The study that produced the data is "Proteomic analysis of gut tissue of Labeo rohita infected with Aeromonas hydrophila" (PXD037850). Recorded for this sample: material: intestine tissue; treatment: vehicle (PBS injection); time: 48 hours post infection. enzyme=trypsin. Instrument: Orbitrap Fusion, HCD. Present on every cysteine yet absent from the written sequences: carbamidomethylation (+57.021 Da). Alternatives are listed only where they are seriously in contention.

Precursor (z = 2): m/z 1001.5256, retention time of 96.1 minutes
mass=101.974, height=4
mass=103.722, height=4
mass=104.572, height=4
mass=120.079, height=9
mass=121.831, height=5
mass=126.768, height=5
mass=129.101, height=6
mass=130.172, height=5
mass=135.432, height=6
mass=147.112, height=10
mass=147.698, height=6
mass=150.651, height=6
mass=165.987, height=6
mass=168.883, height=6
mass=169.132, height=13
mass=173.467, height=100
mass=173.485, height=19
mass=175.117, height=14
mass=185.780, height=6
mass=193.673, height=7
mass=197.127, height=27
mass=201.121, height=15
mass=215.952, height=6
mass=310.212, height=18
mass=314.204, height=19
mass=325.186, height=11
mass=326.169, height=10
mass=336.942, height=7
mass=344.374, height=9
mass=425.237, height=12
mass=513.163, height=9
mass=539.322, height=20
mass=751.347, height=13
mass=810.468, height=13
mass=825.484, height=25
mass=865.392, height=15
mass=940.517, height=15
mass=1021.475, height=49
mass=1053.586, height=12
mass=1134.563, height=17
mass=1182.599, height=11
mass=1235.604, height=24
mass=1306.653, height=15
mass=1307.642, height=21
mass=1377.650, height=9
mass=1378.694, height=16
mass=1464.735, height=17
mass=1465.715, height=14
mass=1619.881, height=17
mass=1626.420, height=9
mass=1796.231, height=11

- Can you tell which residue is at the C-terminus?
  R (arginine).

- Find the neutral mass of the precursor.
  2001.037 Da. Working: subtract the proton mass 1.00728 from the m/z, then multiply by 2.

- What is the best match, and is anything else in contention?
  DIPVLSAATLGVNPCTAFR
Estimated probability: 0.99

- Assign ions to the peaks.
  120.079 imm(F)
175.117 y1
201.121 a2
310.212 internal IPV
326.169 b3
425.237 b4
751.347 y6
865.392 y7
1021.475 y9
1134.563 y10
1235.604 y11
1306.653 y12
1464.735 y14